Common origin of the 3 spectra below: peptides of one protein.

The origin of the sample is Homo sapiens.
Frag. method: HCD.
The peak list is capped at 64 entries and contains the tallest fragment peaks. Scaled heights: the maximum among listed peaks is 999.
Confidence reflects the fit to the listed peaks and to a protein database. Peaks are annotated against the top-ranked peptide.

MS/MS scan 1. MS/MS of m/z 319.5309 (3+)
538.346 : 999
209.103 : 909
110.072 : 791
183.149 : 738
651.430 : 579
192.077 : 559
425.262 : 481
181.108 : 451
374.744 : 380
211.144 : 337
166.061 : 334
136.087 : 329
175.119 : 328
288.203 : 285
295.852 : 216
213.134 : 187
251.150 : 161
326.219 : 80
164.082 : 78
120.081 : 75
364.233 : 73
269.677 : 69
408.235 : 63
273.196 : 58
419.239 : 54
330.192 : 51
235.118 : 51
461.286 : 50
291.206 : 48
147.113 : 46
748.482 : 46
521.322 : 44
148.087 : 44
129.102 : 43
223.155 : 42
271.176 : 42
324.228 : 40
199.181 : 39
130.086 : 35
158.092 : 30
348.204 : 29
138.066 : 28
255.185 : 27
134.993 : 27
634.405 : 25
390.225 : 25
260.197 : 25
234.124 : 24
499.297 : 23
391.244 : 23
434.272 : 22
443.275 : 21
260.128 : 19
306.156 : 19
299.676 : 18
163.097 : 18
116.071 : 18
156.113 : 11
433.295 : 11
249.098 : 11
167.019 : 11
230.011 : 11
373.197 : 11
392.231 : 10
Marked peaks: 175.119 y1 | 288.203 y2 | 425.262 y3 | 213.134 y3 2+ | 538.346 y4 | 269.677 y4 2+ | 651.430 y5 | 326.219 y5 2+ | 748.482 y6 | 374.744 y6 2+ | 443.275 y7 2+ | 295.852 y7 3+ | 209.103 b2 | 306.156 b3 | 419.239 b4 | 158.092 y1-NH3 | 271.176 y2-NH3 | 408.235 y3-NH3 | 521.322 y4-NH3 | 634.405 y5-NH3 | 181.108 a2 | 391.244 a4 | 183.149 int(PL-CO) | 211.144 int(PL) | 223.155 int(LH-CO) | 235.118 int(HP) | 251.150 int(LH) | 324.228 int(PLL) | 348.204 int(HPL) | 364.233 int(LLH) | 461.286 int(HPLL) | 110.072 Imm-H
ID: AHPLLHLR
Estimated confidence: 99%

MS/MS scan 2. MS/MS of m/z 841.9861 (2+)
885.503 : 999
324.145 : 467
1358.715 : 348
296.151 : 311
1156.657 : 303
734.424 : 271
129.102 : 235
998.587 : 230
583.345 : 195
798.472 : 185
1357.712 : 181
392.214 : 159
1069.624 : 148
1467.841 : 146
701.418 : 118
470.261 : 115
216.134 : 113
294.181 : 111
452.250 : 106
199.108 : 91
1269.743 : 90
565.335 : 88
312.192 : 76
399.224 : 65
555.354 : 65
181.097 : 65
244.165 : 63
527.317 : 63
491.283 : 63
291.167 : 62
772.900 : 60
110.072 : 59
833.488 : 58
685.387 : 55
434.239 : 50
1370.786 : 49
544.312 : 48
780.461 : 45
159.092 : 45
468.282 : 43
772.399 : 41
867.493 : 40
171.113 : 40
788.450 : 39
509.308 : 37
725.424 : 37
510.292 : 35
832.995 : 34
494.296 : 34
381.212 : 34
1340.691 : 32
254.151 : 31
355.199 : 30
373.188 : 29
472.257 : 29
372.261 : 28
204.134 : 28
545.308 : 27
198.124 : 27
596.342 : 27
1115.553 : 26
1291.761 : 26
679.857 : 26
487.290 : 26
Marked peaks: 204.134 y2 | 291.167 y3 | 392.214 y4 | 491.283 y5 | 701.418 y7 | 788.450 y8 | 885.503 y9 | 998.587 y10 | 1069.624 y11 | 1156.657 y12 | 1269.743 y13 | 1370.786 y14 | 1467.841 y15 | 734.424 y15 2+ | 216.134 b2 | 527.317 b5 | 685.387 b7 | 798.472 b8 | 1291.761 b13 | 129.102 y1-H2O | 867.493 y9-H2O | 725.424 y15-H2O 2+ | 198.124 b2-H2O | 199.108 b2-NH3 | 509.308 b5-H2O | 510.292 b5-NH3 | 596.342 b6-H2O | 780.461 b8-H2O | 294.181 int(PTL-H2O) | 312.192 int(PTL) | 399.224 int(PTLS) | 470.261 int(PTLSA) | 494.296 int(PSPLV) | 583.345 int(PTLSAL)
ID: SKPTLSALPSPLVTSGK
Estimated confidence: 99%

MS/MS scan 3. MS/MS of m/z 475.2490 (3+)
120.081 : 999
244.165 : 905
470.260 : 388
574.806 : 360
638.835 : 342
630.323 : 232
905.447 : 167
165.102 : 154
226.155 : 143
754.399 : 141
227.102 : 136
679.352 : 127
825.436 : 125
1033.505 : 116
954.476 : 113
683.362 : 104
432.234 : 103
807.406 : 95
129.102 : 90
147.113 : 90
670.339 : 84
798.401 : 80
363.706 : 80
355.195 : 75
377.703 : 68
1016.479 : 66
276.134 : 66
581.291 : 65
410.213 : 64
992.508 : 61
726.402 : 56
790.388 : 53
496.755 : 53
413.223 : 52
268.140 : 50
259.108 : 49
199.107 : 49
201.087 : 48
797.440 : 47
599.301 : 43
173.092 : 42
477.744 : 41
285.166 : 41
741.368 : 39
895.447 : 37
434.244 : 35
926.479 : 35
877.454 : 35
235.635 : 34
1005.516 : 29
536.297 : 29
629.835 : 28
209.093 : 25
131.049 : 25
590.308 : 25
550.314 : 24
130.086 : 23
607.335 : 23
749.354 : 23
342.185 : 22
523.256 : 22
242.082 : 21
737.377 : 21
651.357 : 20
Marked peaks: 147.113 y1 | 244.165 y2 | 470.260 y4 | 235.635 y4 2+ | 599.301 y5 | 670.339 y6 | 798.401 y8 | 895.447 y9 | 992.508 y10 | 496.755 y10 2+ | 574.806 y11 2+ | 638.835 y12 2+ | 276.134 b2 | 432.234 b3 | 683.362 b6 | 342.185 b6 2+ | 754.399 b7 | 377.703 b7 2+ | 825.436 b8 | 413.223 b8 2+ | 954.476 b9 | 477.744 b9 2+ | 129.102 y1-H2O | 130.086 y1-NH3 | 226.155 y2-H2O | 355.195 y3-H2O | 581.291 y5-H2O | 629.835 y12-H2O 2+ | 259.108 b2-NH3 | 737.377 b7-NH3 | 726.402 a7 | 797.440 a8 | 926.479 a9 | 173.092 int(AE-CO) | 199.107 int(EP-CO) | 201.087 int(AE) | 209.093 int(EP-H2O) | 227.102 int(EP) | 285.166 int(QR) | 120.081 Imm-F
ID: FQRPPGAAEPEPK
Estimated confidence: 99%

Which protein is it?
Leukocyte immunoglobulin-like receptor subfamily B member 4 (LILRB4, Q8NHJ6).

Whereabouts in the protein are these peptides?
SKPTLSALPSPLVTSGK (122-138), AHPLLHLR (161-168), FQRPPGAAEPEPK (298-310).

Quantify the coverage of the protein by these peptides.
A total of 38 of 448 residues (8%).